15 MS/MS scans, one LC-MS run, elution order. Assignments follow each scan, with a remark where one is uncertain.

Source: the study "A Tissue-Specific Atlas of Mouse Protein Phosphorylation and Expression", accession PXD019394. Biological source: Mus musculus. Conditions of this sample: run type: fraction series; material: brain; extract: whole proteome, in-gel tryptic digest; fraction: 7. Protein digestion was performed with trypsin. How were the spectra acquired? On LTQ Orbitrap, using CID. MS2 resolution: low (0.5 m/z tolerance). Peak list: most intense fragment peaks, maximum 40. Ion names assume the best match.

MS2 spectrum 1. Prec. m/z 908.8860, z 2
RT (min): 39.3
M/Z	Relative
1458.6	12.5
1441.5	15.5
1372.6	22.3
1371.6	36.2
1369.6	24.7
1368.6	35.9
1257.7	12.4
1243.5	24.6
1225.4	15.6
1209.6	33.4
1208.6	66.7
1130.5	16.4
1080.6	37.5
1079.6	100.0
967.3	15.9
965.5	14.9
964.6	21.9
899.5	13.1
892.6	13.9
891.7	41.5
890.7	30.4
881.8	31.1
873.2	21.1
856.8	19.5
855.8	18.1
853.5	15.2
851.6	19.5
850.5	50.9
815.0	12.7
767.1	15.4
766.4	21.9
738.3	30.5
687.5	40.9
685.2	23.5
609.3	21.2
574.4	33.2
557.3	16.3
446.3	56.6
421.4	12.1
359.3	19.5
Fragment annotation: {"y3": 359.3, "y4": 446.3, "y5": 574.4, "y6": 687.5, "y7": 850.5, "y8": 964.6, "y9": 1079.6, "y10": 1208.6, "y11": 1368.6, "y11²⁺": 685.2, "y12²⁺": 766.4, "b5": 609.3, "b6": 738.3, "b7": 853.5, "b8": 967.3, "b9": 1130.5, "b10": 1243.5, "b11": 1371.6, "b12": 1458.6, "y5-NH3": 557.3, "y13-H2O²⁺": 815.0, "a4": 421.4, "y7+i": 851.6, "y8+i": 965.5, "y9+i": 1080.6, "y10+i": 1209.6, "y11+i": 1369.6, "b11+i": 1372.6}
Match: VADYC[+57.0215]EN[+0.9840]NYIQSPDK
Match probability: 55%
Not ruled out: VADYC[+57.0215]ENN[+0.9840]YIQSPDK (confidence 45%)
The peaks do not settle the modification site.
Species: Mus musculus

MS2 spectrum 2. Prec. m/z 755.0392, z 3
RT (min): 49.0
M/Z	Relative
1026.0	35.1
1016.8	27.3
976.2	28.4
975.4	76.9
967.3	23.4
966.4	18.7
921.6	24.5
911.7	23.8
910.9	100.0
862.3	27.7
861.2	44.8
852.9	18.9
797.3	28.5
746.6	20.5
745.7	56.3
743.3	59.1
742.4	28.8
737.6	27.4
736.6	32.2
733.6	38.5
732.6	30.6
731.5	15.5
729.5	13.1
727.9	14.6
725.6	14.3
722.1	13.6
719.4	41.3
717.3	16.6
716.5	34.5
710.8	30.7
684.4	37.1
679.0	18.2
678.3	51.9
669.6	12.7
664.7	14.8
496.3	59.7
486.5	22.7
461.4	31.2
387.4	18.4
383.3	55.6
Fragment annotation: {"y7": 921.6, "y7²⁺": 461.4, "y12²⁺": 731.5, "y13²⁺": 797.3, "y14²⁺": 861.2, "y15²⁺": 910.9, "y17²⁺": 1026.0, "y17³⁺": 684.4, "y18³⁺": 716.5, "b13²⁺": 719.4, "y11-H2O²⁺": 679.0, "y16²⁺ or b17²⁺": 975.4}
Match: NPTEVQMSQLVLPC[+57.0215]HTNHR with an M+2 precursor
Match probability: 55%
Not ruled out: NPTEVQMSQ[+0.9840]LVLPC[+57.0215]HTNHR with an M+1 precursor (confidence 15%); NPTEVQ[+0.9840]MSQLVLPC[+57.0215]HTNHR with an M+1 precursor (confidence 10%); NPTEVQMSQLVLPC[+57.0215]HTN[+0.9840]HR with an M+1 precursor (confidence 5%)
The extra dalton could be deamidation or an isotope peak.
Species: Mus musculus

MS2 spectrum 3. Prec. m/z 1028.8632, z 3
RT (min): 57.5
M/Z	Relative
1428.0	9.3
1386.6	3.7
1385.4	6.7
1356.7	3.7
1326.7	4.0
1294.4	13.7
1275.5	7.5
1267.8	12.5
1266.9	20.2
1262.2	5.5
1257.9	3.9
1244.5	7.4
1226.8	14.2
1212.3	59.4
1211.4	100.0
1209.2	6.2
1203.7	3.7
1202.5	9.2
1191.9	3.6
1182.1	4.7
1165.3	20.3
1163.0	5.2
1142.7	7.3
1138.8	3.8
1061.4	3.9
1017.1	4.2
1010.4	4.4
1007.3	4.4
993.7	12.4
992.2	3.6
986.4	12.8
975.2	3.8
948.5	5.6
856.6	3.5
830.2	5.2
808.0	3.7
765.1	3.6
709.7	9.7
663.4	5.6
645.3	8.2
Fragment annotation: {"y7": 856.6, "y13²⁺": 709.7, "y15²⁺": 830.2, "y22²⁺": 1211.4, "y24²⁺": 1356.7, "y25²⁺": 1385.4, "b7": 663.4, "b7-H2O": 645.3, "b24-H2O²⁺": 1226.8, "y22-H2O²⁺ or y22-NH3²⁺": 1202.5}
Match: GAGEGYQPPNIILDIQPGGNHVIEDSHKK with an M+1 precursor
Match probability: 80%
Not ruled out: GAGEGYQPPNIILDIQPGGN[+0.9840]HVIEDSHKK (confidence 5%); other (confidence 15%)
The extra dalton could be deamidation or an isotope peak.
Species: Mus musculus

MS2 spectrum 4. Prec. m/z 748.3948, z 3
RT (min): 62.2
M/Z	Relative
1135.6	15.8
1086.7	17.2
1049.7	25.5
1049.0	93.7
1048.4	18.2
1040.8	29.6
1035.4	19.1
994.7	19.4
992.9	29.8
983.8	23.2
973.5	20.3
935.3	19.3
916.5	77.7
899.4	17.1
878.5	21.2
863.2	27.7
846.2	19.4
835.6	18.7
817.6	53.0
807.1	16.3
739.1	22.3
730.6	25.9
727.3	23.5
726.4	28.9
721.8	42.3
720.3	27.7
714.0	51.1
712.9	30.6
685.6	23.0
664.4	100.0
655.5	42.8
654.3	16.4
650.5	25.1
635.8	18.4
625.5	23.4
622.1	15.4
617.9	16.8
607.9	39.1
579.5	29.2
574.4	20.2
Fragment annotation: {"y5": 574.4, "y7": 817.6, "y8": 916.5, "y10": 1086.7, "y11²⁺": 625.5, "b10": 994.7, "b11²⁺": 579.5, "b12²⁺": 607.9, "b13²⁺": 664.4, "b14²⁺": 714.0, "b16²⁺": 835.6, "b19²⁺": 992.9, "b20²⁺": 1049.0, "b13-H2O²⁺": 655.5}
Match: VGSH[+57.0215]ITGGDIYGIVNENSLIK
Match probability: 20%
Not ruled out: VGSHITGGD[+57.0215]IYGIVNENSLIK (confidence 15%); other (confidence 65%)
The peaks do not settle the modification site.

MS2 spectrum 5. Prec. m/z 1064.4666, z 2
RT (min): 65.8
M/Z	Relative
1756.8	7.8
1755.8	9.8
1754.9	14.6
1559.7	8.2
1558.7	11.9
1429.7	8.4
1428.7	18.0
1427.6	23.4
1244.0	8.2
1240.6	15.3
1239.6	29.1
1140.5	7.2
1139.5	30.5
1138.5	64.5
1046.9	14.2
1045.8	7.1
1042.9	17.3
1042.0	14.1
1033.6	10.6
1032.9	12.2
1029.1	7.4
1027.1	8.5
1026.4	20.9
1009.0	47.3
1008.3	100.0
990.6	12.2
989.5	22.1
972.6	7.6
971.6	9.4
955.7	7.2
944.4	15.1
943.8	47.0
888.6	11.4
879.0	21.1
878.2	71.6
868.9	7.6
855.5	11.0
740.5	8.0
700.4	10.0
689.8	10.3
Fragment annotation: {"y7": 855.5, "y10": 1138.5, "y11": 1239.6, "y13": 1427.6, "y14": 1558.7, "y16": 1754.9, "y16²⁺": 878.2, "y17²⁺": 943.8, "b6": 700.4, "b8": 888.6, "b9": 989.5, "y16-H2O²⁺": 868.9, "b9-H2O": 971.6, "b9+i": 990.6, "y10+i": 1139.5, "y11+i": 1240.6, "y13+i": 1428.7, "y14+i": 1559.7, "y16+i": 1755.8}
Match: LQMPVMGMTPADDFC[+57.0215]QGTK with an M+1 precursor
Match probability: 85%
Not ruled out: other (confidence 15%)
Share of listed intensity explained: 54%; Species: Mus musculus

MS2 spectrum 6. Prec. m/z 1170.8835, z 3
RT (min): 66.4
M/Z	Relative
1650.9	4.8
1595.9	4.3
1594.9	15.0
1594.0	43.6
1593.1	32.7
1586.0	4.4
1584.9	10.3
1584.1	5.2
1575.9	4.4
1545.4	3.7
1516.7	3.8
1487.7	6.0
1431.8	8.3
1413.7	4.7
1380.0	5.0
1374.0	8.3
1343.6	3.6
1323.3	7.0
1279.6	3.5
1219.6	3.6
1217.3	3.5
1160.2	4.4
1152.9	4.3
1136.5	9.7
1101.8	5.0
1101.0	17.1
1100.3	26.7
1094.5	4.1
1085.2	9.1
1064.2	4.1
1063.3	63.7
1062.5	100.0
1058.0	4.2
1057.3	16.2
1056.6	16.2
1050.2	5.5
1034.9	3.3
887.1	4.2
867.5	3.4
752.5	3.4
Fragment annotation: {"y6": 752.5, "y7": 867.5, "y12": 1413.7, "y21²⁺": 1279.6, "y23²⁺": 1374.0, "y25²⁺": 1487.7, "y28²⁺": 1593.1, "y28³⁺": 1062.5, "y29³⁺": 1100.3, "b20²⁺": 1085.2, "y28-H2O³⁺": 1056.6}
Match: LVIPGGIDTSTHFHQTFMN[+0.9840]ATC[+57.0215]VDDFYHGTK
Match probability: 55%
Not ruled out: LVIPGGIDTSTHFHQ[+0.9840]TFMNATC[+57.0215]VDDFYHGTK (confidence 25%); LVIPGGIDTSTHFHQTFMNATC[+57.0215]VDDFYHGTK with an M+1 precursor (confidence 5%); other (confidence 15%)
Species: Mus musculus

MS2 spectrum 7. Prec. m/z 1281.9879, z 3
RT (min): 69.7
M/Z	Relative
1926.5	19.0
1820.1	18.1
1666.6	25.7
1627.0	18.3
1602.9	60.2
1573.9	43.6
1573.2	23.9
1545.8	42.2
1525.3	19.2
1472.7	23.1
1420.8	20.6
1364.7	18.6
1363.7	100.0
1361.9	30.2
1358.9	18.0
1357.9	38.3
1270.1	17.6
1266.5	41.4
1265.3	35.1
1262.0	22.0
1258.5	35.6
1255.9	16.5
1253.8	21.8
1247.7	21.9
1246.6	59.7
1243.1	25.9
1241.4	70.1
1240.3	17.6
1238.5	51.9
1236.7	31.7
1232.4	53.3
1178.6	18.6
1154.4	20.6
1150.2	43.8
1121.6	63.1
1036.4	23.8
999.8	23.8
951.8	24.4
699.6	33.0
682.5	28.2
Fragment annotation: {"y7": 699.6, "y14": 1266.5, "y15": 1363.7, "y20²⁺": 951.8, "y23²⁺": 1121.6, "b15": 1602.9, "b23²⁺": 1241.4, "b31²⁺": 1573.2, "b14-NH3": 1472.7, "b26-H2O²⁺": 1357.9, "b12 or b23-H2O²⁺": 1232.4, "y15+i": 1364.7}
Match: HSEEGLGPVQVVAE[+57.0215]IPDQPEALQPGPGITAAPVDSGPK
Match probability: 10%
Not ruled out: H[+57.0215]SEEGLGPVQVVAEIPDQPEALQPGPGITAAPVDSGPK (confidence 10%); HSEEGLGPVQVVAEIPD[+57.0215]QPEALQPGPGITAAPVDSGPK (confidence 5%); other (confidence 75%)
The peaks do not settle the modification site.

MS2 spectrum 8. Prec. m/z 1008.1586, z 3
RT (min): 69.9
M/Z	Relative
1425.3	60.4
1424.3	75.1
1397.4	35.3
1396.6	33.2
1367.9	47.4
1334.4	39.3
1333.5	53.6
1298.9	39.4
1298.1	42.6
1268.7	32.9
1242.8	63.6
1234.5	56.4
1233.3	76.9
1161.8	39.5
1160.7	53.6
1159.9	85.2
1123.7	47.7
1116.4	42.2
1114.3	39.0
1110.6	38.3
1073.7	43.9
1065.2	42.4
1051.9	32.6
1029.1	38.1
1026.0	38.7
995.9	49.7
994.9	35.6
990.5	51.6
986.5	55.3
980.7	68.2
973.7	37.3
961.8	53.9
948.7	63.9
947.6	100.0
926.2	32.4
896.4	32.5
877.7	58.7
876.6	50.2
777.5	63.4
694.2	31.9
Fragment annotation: {"y6": 777.5, "y7": 876.6, "y8": 947.6, "y9": 1110.6, "y11": 1268.7, "y18²⁺": 995.9, "y23²⁺": 1298.1, "b21²⁺": 1123.7, "y8+i": 948.7}
Match: VEQAEFSELN[+0.9840]LVAHADGTYAVDM[+15.9949]QVLR
Match probability: 60%
Not ruled out: VEQAEFSELNLVAHADGTYAVDM[+15.9949]QVLR with an M+1 precursor (confidence 15%); other (confidence 25%)
The extra dalton could be deamidation or an isotope peak.

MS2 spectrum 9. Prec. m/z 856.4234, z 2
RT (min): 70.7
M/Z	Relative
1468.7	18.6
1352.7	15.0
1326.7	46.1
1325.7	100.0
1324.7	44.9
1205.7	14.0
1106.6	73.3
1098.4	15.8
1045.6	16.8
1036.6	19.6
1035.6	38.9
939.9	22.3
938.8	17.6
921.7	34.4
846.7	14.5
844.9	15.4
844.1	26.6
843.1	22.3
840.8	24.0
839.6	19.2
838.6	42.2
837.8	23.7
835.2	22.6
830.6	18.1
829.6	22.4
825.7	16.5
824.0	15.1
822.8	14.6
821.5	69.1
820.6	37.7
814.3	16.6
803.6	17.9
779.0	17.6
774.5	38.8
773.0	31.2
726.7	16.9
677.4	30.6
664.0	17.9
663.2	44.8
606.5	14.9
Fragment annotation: {"y6": 774.5, "y7": 921.7, "y8": 1035.6, "y9": 1106.6, "y10": 1205.7, "y11": 1352.7, "y12²⁺": 726.7, "b5": 606.5, "b8": 938.8, "b12": 1468.7}
Match: FLVFVANFDEND[+57.0215]PK
Match probability: 30%
Not ruled out: FLVFVANFDE[+57.0215]NDPK (confidence 25%); FLVFVANFD[+57.0215]ENDPK (confidence 20%); other (confidence 25%)
The peaks do not settle the modification site.

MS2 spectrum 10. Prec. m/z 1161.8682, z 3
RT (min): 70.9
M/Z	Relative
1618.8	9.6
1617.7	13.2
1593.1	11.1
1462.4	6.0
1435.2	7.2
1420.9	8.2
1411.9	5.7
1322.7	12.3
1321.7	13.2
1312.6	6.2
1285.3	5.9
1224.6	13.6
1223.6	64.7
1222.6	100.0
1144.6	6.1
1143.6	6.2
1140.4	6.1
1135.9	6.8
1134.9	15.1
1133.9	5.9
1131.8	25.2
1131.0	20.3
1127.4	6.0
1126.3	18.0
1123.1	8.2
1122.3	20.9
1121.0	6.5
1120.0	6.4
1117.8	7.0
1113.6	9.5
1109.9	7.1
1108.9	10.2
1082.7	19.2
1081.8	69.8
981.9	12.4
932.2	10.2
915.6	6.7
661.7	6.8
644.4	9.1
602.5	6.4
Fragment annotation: {"y10": 1222.6, "y11": 1321.7, "b6": 644.4, "b9": 915.6, "b16": 1617.7, "b21²⁺": 1081.8, "b22²⁺": 1131.0, "b22-H2O²⁺": 1122.3, "y10+i": 1223.6, "y11+i": 1322.7, "b16+i": 1618.8}
Match: VTVPSC[+57.0215]PSSPC[+57.0215]SSVTASTENLVPDYWIDGSNR with an M+1 precursor
Match probability: 30%
Not ruled out: VTVPSC[+57.0215]PSSPC[+57.0215]SSVTASTENLVPDYWIDGSN[+0.9840]R (confidence 20%); other (confidence 50%)
The extra dalton could be deamidation or an isotope peak.

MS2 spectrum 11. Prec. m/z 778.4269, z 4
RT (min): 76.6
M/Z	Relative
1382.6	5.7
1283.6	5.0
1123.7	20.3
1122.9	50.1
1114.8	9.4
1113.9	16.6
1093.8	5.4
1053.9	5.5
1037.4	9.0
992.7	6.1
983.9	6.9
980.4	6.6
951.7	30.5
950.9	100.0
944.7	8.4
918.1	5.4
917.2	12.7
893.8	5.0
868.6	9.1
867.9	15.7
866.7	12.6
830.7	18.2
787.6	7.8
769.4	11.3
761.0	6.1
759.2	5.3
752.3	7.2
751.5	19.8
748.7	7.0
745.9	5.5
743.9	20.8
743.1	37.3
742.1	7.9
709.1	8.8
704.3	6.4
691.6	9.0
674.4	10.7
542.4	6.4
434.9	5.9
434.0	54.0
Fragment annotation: {"y5": 542.4, "y8": 769.4, "y9": 866.7, "y9²⁺": 434.0, "y25³⁺": 867.9, "y27³⁺": 950.9, "b20²⁺": 1122.9, "y27-H2O³⁺": 944.7, "b20-H2O²⁺": 1113.9, "b6 or y15²⁺": 751.5}
Match: IFTFLETYLASGHQKPLPTVPGGLGPIQK with an M+1 precursor
Match probability: 40%
Not ruled out: IFTFLETYLASGHQ[+0.9840]KPLPTVPGGLGPIQK (confidence 35%); other (confidence 25%)
The extra dalton could be deamidation or an isotope peak.

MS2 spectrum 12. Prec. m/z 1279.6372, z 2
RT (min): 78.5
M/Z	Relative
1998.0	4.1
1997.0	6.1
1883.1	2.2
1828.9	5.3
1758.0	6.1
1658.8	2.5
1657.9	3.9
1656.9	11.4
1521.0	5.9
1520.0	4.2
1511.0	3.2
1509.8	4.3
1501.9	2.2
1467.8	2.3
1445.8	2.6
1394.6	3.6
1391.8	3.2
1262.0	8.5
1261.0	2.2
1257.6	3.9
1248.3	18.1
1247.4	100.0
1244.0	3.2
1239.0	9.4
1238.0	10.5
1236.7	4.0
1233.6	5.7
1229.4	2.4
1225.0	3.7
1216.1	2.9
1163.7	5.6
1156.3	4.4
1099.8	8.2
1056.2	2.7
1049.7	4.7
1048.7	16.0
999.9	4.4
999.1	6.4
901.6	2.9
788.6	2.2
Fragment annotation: {"y6": 788.6, "y8": 1048.7, "y9": 1163.7, "y11": 1391.8, "y14": 1758.0, "y15": 1828.9, "y17": 1997.0, "y17²⁺": 999.1, "y18²⁺": 1056.2, "y19²⁺": 1099.8, "y20²⁺": 1156.3, "b13": 1394.6, "b14": 1509.8, "y12-H2O": 1501.9, "y13 or b15": 1656.9, "y8+i": 1049.7, "b14+i": 1511.0, "y17+i": 1998.0}
Match: M[+15.9949]VISNPAATHQDIDFLIEEIER with an M+1 precursor
Match probability: 99%
Share of listed intensity explained: 33%; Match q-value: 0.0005; Species: Mus musculus

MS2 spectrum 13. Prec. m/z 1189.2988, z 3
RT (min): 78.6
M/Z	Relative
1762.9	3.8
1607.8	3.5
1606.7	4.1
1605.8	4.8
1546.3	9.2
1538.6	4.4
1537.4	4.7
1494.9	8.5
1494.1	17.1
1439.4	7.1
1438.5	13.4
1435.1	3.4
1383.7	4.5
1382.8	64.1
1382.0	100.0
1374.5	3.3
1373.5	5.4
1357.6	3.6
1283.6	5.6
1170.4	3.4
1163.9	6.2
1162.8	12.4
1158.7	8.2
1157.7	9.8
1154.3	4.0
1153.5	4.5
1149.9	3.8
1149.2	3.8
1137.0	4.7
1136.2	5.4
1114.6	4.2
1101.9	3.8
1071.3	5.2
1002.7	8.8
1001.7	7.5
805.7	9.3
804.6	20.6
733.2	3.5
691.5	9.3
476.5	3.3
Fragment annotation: {"y4": 476.5, "y9": 1001.7, "y11": 1157.7, "y13²⁺": 733.2, "y21²⁺": 1162.8, "y25²⁺": 1382.0, "y26²⁺": 1438.5, "y29³⁺": 1071.3, "b6": 691.5, "b7": 804.6, "b23²⁺": 1283.6, "y16-H2O": 1762.9, "y27-NH3²⁺": 1494.1, "b7+i": 805.7, "y11+i": 1158.7}
Match: LIQHAQIPPEDSEIITNMAH[+57.0215]LGVPIVTDSTLR
Match probability: 25%
Not ruled out: LIQHAQIPPEDSE[+57.0215]IITNMAHLGVPIVTDSTLR (confidence 5%); other (confidence 70%)
The peaks do not settle the modification site.

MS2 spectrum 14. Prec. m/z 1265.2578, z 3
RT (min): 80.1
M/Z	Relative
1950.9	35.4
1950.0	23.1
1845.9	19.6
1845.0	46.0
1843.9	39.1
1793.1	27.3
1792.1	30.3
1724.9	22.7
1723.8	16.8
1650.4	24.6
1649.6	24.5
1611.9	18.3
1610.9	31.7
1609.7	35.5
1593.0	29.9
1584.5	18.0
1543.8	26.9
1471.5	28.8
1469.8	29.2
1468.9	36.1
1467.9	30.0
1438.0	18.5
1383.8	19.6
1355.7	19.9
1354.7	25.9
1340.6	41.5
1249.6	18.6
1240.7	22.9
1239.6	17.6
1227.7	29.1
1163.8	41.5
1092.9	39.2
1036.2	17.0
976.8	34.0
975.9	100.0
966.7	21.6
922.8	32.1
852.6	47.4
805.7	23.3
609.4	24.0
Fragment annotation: {"y5": 609.4, "y8": 852.6, "y12": 1383.8, "y14": 1609.7, "y14²⁺": 805.7, "y15": 1724.9, "y17": 1950.9, "y17²⁺": 975.9, "y20²⁺": 1163.8, "y31²⁺": 1792.1, "y32³⁺": 1227.7, "b12": 1354.7, "b13": 1467.9, "b16": 1843.9, "b16²⁺": 922.8, "b19²⁺": 1092.9, "b25²⁺": 1471.5, "b27²⁺": 1543.8, "b28-H2O²⁺": 1584.5, "b12+i": 1355.7, "y14+i": 1610.9, "b16+i": 1845.0}
Match: IPPNFEVSHDFAINFDPEN[+0.9840]PEC[+57.0215]EEISGVIASYR
Match probability: 35%
Not ruled out: IPPN[+0.9840]FEVSHDFAINFDPENPEC[+57.0215]EEISGVIASYR (confidence 15%); IPPNFEVSHDFAIN[+0.9840]FDPENPEC[+57.0215]EEISGVIASYR (confidence 15%); IPPNFEVSHDFAINFDPENPEC[+57.0215]EEISGVIASYR with an M+1 precursor (confidence 10%); other (confidence 25%)

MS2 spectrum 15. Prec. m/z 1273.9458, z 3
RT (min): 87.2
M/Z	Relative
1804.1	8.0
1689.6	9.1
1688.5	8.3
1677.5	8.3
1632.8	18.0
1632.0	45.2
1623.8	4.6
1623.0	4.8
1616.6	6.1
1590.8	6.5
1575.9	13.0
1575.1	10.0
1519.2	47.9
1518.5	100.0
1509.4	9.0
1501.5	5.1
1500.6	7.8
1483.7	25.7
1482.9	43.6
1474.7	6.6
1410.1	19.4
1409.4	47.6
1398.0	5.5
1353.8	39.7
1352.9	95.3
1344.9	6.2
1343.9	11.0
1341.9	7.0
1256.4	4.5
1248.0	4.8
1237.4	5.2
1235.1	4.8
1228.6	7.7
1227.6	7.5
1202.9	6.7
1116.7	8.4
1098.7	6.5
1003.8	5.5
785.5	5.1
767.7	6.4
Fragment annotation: {"y10": 1227.6, "y13": 1500.6, "y23²⁺": 1352.9, "y24²⁺": 1409.4, "y25²⁺": 1482.9, "y26²⁺": 1518.5, "y27²⁺": 1575.1, "y28²⁺": 1632.0, "y29²⁺": 1688.5, "y31³⁺": 1202.9, "b7": 785.5, "b10": 1116.7, "y13-NH3": 1483.7, "y26-H2O²⁺": 1509.4, "y28-H2O²⁺": 1623.0, "b10-H2O": 1098.7, "y23-H2O²⁺ or y23-NH3²⁺": 1343.9, "y13+i": 1501.5}
Match: TLTEINIAFLPYESQVYSLDSADSFQSFYSPHK plus a sodium ion in place of a proton (+21.982 Da), site not determined
Match probability: 40%
Not ruled out: other (confidence 60%)